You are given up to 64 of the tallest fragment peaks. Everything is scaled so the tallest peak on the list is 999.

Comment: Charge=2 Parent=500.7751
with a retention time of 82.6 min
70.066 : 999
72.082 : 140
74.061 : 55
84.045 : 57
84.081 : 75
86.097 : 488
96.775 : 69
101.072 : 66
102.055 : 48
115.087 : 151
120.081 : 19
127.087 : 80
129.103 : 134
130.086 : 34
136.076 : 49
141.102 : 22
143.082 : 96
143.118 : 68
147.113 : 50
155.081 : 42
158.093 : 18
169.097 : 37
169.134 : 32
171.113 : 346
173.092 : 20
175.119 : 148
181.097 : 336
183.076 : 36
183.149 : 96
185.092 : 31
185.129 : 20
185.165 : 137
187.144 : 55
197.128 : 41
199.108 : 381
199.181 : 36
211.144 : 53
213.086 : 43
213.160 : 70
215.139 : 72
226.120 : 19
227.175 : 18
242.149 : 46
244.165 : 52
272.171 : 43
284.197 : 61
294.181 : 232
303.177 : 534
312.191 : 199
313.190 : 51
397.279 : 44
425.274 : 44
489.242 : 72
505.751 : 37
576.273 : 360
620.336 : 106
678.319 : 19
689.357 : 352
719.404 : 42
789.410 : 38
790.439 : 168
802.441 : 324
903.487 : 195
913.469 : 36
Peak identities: 175.119 y1 | 303.177 y2 | 489.242 y4 | 576.273 y5 | 689.357 y6 | 802.441 y7 | 903.487 y8 | 199.108 b2 | 312.191 b3 | 425.274 b4 | 158.093 y1-17 | 181.097 b2-18 | 294.181 b3-18 | 171.113 a2 | 284.197 a3 | 397.279 a4 | 187.144 int. TL-28 | 197.128 int. TL-18 | 199.181 int. LL-28 | 215.139 int. TL | 227.175 int. LL | 70.066 imm(P) | 74.061 imm(T) | 84.045 imm(Q-17) | 86.097 imm(L/I) | 101.072 imm(Q)
Rank 1: PTLLSADQR, 99%
Cleavages seen: 7 of 8; Measured neutral mass: 999.536 Da; Cleavage: one end was not made by the enzyme

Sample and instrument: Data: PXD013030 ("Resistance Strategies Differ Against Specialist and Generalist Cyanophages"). Sample conditions: organism: Synechococcus; treatment: cyanophage infection. The digest was prepared with trypsin. Instrument: Q Exactive, HCD.